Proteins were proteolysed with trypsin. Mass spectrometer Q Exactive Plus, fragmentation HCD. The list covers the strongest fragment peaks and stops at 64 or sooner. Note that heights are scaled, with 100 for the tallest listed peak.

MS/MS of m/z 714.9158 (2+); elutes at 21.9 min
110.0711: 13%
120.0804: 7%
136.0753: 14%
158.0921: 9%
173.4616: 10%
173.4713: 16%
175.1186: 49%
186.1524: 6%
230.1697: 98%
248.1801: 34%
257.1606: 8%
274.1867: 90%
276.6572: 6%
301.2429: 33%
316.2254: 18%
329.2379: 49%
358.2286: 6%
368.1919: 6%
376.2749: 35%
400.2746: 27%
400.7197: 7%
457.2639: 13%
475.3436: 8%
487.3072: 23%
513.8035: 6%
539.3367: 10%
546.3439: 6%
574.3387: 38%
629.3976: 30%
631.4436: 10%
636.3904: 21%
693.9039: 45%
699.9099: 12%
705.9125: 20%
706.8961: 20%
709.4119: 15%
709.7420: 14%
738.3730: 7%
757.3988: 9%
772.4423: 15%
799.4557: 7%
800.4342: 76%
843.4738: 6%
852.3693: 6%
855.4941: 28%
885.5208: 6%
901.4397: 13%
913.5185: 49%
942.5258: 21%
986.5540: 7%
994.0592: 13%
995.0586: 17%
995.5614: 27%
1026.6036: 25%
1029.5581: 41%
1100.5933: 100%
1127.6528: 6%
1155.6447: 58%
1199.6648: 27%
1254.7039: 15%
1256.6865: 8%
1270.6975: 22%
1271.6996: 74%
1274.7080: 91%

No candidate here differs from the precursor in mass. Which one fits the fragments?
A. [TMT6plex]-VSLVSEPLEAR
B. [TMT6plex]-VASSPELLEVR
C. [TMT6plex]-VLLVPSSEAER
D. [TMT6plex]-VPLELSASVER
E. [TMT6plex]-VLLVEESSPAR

[TMT6plex]-VASSPELLEVR, candidate B.

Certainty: 99%
Matched peaks: y1-NH3 = 158.09 | y1 = 175.12 | cleaved tag = 230.17 | y2-NH3 = 257.16 | y2 = 274.19 | a1 = 301.24 | b1 = 329.24 | b2 = 400.27 | b3 = 487.31 | a4 = 546.34 | b4 = 574.34 | y5 = 629.40 | p-H2O++ = 705.91 | a6 = 772.44 | b6 = 800.43 | y7 = 855.49 | a7 = 885.52 | b7 = 913.52 | y8 = 942.53 | b8 = 1026.60 | y9 = 1029.56 | y10 = 1100.59 | a9 = 1127.65 | b9 = 1155.64 | b10 = 1254.70